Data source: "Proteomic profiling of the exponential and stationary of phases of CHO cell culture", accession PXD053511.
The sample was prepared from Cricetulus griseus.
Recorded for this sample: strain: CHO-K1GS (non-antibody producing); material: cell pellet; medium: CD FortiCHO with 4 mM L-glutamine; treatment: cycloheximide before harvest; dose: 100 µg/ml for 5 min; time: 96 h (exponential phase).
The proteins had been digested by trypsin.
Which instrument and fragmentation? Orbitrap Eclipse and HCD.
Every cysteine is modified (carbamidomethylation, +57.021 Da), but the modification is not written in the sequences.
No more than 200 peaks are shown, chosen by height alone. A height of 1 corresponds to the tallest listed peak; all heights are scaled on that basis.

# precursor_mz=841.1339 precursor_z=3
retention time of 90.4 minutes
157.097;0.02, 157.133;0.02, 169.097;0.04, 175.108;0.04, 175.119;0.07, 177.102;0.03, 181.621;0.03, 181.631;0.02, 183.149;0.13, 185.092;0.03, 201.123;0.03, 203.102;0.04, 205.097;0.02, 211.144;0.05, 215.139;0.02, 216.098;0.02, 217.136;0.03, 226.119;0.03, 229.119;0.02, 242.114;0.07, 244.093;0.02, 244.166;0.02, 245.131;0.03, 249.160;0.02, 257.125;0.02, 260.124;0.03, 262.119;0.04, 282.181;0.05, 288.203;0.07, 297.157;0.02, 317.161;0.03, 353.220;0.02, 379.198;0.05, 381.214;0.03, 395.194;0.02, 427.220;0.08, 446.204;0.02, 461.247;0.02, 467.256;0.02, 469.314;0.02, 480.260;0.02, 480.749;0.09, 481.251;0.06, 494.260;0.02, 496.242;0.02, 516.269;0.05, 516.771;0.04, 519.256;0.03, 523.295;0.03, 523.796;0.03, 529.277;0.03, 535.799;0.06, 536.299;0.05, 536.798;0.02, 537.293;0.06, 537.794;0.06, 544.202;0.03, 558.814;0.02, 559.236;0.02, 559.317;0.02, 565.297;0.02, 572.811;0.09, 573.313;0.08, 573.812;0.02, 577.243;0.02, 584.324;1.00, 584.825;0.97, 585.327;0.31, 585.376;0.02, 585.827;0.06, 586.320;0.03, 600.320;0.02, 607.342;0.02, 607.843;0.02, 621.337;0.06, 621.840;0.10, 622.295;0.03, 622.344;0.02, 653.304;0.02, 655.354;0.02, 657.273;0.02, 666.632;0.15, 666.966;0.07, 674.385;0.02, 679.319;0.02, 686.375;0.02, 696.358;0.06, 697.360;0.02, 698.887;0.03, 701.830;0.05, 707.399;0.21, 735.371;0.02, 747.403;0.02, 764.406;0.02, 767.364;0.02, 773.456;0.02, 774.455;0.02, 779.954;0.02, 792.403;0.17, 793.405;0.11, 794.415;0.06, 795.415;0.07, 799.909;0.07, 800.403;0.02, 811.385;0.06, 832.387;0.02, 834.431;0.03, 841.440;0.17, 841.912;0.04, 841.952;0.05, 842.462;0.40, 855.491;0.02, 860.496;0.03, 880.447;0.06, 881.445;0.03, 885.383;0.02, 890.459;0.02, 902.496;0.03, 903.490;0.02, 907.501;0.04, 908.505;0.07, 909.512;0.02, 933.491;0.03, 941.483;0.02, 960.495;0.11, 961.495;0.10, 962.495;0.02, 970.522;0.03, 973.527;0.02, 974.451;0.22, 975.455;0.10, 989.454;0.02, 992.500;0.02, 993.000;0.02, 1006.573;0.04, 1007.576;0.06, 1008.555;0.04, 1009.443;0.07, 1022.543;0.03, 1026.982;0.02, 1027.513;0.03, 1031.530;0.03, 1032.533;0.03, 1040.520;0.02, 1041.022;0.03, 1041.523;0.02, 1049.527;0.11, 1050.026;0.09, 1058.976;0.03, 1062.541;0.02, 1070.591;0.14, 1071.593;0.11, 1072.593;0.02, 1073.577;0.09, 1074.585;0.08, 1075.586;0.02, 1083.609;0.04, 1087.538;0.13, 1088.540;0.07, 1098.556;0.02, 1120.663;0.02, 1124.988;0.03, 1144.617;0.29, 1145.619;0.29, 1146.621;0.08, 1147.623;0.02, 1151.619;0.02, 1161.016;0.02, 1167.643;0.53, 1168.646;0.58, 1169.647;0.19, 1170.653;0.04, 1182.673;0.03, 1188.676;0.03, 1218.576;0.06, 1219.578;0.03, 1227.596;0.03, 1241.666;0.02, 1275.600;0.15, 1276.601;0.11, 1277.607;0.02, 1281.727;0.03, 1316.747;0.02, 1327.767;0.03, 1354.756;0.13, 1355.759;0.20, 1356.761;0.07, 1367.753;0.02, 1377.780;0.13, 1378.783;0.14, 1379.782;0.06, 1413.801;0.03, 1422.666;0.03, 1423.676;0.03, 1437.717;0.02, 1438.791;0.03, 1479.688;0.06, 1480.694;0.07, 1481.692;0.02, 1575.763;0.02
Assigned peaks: y1 (175.119) | y2 (288.203) | y6 (674.385) | y7 (773.456) | y8 (902.496) | y9 (973.527) | y10 (1070.591) | y10(2+) (535.799) | y11 (1167.643) | y11(2+) (584.324) | y13 (1377.780) | b6 (622.295) | b7 (679.319) | b8 (792.403) | b10 (960.495) | b10(2+) (480.749) | b11 (1073.577) | b11(2+) (537.293) | b12 (1144.617) | b12(2+) (572.811) | b13 (1241.666) | b13(2+) (621.337) | b14 (1354.756) | a8 (764.406) | int. PA (169.097) | int. LP-28 (183.149) | int. EV-28 (201.123) | int. LP (211.144) | int. DQ-28 (216.098) | int. EV (229.119) | int. DQ (244.093) | int. LPA (282.181) | int. PALA (353.220) | int. PPAE (395.194) | int. PPAEV (494.260) | b10(2+)+i (481.251) | y10(2+)+i (536.299) | y10(2+)+2i (536.798) | b11(2+)+i (537.794) | b12(2+)+i (573.313) | b12(2+)+2i (573.812) | y11(2+)+i (584.825) | y11(2+)+2i (585.327) | y11(2+)+3i (585.827) | y7+i (774.455) | b8+i (793.405) | b8+2i (794.415) | b10+i (961.495) | b10+2i (962.495) | y10+i (1071.593) | y10+2i (1072.593) | b11+i (1074.585) | b11+2i (1075.586) | b12+i (1145.619) | b12+2i (1146.621) | b12+3i (1147.623) | y11+i (1168.646) | y11+2i (1169.647) | y11+3i (1170.653) | b14+i (1355.759) | b14+2i (1356.761) | y13+i (1378.783) | y13+2i (1379.782)
Shortlist:
#1 LGDQHAGLPALAPIPPAEVSGLEIR - confident
Modified residues: none
Molecular formula: C113H185N31O34
Monoisotopic mass: 2520.3700 Da
Bonds covered: 15 of 24
Probably co-isolated: TTGFGMIYDSLDYAK (2+, m/z 841.40): b2 (203.102) | b3 (260.124) | y3 (381.214) | y4 (496.242) | y6 (696.358) | y7 (811.385) | y8 (974.451) | y9 (1087.538) | y10 (1218.576) | y11 (1275.600) | y12 (1422.666) | y13 (1479.688)